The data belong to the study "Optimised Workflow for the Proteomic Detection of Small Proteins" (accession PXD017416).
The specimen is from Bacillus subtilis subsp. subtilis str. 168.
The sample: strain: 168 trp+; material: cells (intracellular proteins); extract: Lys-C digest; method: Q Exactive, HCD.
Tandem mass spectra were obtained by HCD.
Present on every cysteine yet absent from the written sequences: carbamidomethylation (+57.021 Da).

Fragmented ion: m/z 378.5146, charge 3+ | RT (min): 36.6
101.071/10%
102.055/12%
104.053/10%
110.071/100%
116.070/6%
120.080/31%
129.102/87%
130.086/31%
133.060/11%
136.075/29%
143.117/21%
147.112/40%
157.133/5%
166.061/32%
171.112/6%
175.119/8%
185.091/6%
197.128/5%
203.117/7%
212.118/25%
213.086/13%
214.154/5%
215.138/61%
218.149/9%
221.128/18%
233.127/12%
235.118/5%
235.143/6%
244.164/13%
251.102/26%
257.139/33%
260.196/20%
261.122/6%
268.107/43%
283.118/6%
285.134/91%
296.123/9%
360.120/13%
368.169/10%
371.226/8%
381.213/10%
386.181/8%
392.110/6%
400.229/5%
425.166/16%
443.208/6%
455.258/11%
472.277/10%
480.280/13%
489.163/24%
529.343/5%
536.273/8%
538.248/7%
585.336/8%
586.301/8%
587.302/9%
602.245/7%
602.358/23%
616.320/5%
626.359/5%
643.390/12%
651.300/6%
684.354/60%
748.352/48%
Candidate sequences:
1. TFHPDM[+15.9949]EIK (very strong)
Monoisotopic mass: 1132.5223 Da
Mass error: -0.3 ppm
Matched intensity: 47%
Protein's organism: Bacillus subtilis
Neutral mass: 1132.522 Da
Residues the ladder does not order: T1-F2, M6-E7
Ions assigned:
immonium E: 102.055
immonium M: 104.053
immonium H: 110.071
immonium F: 120.080
y1-H2O: 129.102
y1-NH3: 130.086
y1: 147.112
a2: 221.128
y2: 260.196
internal PDM[+15.9949]: 360.120
b3-H2O: 368.169
y3-H2O: 371.226
b3: 386.181
internal DM[+15.9949]E: 392.110
y7^2: 443.208
y4-CH4SO: 472.277
internal PDM[+15.9949]E: 489.163
y4: 536.273
y5-CH4SO: 587.302
internal PDM[+15.9949]EI: 602.245
y5: 651.300
y6-CH4SO: 684.354
y6: 748.352